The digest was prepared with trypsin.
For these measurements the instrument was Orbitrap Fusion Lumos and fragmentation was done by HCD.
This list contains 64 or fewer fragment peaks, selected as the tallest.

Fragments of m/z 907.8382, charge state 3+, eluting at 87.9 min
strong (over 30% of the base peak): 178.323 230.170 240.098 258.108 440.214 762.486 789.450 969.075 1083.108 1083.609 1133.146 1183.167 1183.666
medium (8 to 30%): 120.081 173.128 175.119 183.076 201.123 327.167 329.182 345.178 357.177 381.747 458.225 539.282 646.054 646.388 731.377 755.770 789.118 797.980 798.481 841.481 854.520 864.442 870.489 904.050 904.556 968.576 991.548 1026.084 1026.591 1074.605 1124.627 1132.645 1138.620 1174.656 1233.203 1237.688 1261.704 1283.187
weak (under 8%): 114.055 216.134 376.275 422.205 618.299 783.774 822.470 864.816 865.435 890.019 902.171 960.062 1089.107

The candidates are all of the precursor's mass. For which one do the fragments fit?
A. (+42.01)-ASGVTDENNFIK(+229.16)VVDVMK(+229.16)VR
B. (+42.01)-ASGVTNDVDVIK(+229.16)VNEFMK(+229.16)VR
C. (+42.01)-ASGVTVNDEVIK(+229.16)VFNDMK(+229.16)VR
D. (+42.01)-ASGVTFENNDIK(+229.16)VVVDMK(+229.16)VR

Best fit: C
Compare the matched b and y ions: 9 for A, 10 for B, 18 for C and 9 for D.

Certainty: 0.99
Interpreted peaks: 240.098: b3-H2O | 1083.609: y14(2+) isotope | 1133.146: y15(2+) isotope | 258.108: b3 | 969.075: y12(2+) isotope | 1083.108: y14(2+) | 762.486: y4 | 230.170: intact tag | 1183.167: y16(2+) | 440.214: b5-H2O | 1026.591: y13(2+) isotope | 183.076: b2-H2O | 357.177: b4 | 1138.620: y7 | 381.747: y4(2+) | 1132.645: y15(2+) | 904.556: y11(2+) isotope | 968.576: y12(2+) | 1074.605: y14-NH3(2+) | 458.225: b5 | 798.481: y9(2+) isotope | 854.520: y10(2+) | 797.980: y9(2+) | 1174.656: y16-NH3(2+) | 904.050: y11(2+) | 175.119: y1 | 1237.688: y8 | 1026.084: y13(2+) | 329.182: a4 | 173.128: int. VT-CO | 120.081: imm F | 345.178: int. SGVT | 991.548: y6 | 539.282: b6-H2O | 201.123: int. VT | 114.055: b1 | 960.062: y12-NH3(2+) | 902.171: p-NH3(3+)